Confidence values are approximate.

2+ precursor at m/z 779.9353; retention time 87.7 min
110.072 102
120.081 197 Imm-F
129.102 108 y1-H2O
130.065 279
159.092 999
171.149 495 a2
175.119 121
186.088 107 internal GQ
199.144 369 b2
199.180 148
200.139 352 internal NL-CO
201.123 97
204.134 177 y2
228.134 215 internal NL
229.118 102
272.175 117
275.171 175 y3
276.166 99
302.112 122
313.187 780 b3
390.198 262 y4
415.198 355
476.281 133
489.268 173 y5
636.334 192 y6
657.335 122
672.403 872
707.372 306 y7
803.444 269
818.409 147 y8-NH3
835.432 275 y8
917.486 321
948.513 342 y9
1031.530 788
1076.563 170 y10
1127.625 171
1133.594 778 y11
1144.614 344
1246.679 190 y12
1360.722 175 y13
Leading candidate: VVNLGQLQAFVDAGK
Probability: 99%
Modifications: none
Theoretical neutral mass: 1557.8515 Da
Backbone bonds with an ion: 12 of 14
Protein match: Large ribosomal subunit protein uL15 (rplO, A1B047)
Protein positions: 75-89
Termini: one end was not made by the enzyme

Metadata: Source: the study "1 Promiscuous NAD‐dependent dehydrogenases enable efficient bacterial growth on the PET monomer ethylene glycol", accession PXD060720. Biological source: Paracoccus denitrificans SD1. The sample: material: cells. The proteins had been digested by trypsin. Measured on Orbitrap Exploris 480 (HCD).